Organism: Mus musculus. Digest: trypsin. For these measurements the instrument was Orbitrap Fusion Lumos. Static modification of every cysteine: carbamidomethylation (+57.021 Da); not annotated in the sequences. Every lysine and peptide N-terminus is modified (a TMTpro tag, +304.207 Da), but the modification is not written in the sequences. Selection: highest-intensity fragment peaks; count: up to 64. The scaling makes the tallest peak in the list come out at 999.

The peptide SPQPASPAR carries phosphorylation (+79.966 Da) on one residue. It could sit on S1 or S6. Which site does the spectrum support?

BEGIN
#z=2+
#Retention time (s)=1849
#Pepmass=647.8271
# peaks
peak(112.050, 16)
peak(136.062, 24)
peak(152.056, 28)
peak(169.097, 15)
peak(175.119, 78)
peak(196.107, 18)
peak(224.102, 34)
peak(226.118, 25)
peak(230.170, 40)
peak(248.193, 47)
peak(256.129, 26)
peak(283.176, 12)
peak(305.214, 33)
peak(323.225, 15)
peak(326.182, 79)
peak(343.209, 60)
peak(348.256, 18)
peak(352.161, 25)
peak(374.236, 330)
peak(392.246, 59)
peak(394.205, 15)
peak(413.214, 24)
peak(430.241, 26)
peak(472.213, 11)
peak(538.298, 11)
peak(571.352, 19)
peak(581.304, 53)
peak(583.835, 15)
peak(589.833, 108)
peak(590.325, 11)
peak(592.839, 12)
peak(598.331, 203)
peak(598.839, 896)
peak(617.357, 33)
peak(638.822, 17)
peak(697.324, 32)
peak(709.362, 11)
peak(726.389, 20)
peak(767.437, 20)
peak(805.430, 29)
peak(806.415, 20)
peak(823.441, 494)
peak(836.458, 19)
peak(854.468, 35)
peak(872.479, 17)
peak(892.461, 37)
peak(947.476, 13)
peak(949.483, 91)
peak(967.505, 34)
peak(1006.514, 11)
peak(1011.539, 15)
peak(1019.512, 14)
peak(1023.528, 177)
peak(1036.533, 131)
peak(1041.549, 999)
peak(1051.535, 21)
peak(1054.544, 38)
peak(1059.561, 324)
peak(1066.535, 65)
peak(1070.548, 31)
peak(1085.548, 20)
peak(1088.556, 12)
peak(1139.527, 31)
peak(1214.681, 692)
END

ion(s): y6 at 598.331, b3 at 697.324 and y8 at 823.441 | fits: S1 | does not fit: S6. The site is S1: S[Phospho]PQPASPAR.

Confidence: high, 99%
Fragment annotation:
  175.119 y1
  256.129 PAS internal
  305.214 whole tag
  326.182 y3-NH3
  343.209 y3
  413.214 y4-NH3
  430.241 y4
  472.213 b1
  581.304 y6-NH3
  598.331 y6
  598.839 prec-H3PO4^2
  638.822 prec-H2O^2
  697.324 b3
  709.362 y7-NH3
  726.389 y7
  767.437 b5-H3PO4
  805.430 y8-H2O
  806.415 y8-NH3
  823.441 y8
  854.468 b6-H3PO4